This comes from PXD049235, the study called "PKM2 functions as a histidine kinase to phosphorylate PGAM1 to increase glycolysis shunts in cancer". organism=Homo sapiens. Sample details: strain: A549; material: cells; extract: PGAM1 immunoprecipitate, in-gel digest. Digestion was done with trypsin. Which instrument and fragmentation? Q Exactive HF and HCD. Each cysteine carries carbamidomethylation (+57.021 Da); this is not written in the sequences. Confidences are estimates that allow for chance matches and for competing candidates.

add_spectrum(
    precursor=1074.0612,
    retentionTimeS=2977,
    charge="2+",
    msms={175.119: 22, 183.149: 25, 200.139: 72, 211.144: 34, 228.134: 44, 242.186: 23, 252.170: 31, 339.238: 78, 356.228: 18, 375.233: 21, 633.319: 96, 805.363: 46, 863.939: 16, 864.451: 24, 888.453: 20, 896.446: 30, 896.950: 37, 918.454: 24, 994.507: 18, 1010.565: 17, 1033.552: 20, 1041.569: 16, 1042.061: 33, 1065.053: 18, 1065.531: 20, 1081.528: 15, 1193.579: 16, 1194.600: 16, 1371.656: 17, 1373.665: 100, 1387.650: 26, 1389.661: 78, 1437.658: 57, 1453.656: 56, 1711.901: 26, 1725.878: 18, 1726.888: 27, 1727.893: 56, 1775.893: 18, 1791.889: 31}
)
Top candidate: NLKPIKP(ox)M(ox)QFLGDEETVR, toss-up, 40%; else NLKP(ox)IKPM(ox)QFLGDEETVR, long shot, 30%; else something unlisted, long shot, 30%
Fragment ions (first sequence): y1 (175.119), a2 (200.139), b2 (228.134), int LKP (339.238), b3 (356.228), y3 (375.233), y5 (633.319), y7 (805.363), y15-CH4SO 2+ (864.451), y15 2+ (896.446), y15 2+ M+1 (896.950), y8 (918.454), parent-CH4SO 2+ (1042.061), parent-H2O 2+ (1065.053), y9 (1065.531), y10 (1193.579), y12-CH4SO (1389.661), y12 (1453.656), y15-CH4SO (1727.893), y15 (1791.889)